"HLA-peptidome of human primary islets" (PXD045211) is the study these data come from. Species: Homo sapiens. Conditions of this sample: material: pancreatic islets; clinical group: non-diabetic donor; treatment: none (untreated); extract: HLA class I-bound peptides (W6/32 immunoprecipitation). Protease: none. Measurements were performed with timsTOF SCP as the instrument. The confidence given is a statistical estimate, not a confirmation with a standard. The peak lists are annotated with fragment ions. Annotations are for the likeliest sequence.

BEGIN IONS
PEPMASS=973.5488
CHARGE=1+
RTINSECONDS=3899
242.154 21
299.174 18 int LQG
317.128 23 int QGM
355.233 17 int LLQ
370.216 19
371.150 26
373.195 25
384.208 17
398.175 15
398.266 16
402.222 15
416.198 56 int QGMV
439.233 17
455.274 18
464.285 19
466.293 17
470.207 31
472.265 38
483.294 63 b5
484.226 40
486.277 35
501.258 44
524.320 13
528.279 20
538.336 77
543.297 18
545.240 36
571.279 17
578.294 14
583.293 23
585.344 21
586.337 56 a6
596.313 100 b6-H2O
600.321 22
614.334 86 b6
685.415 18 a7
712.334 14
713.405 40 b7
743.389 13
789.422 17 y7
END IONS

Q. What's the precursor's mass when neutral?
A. The expression (m/z − 1.00728) × 1 evaluates to 972.542 Da.

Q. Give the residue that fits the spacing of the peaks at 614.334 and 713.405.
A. The separation is 99.071, consistent with valine (V) at residue mass 99.068.

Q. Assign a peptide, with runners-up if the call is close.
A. ALLQGMVEL (very strong)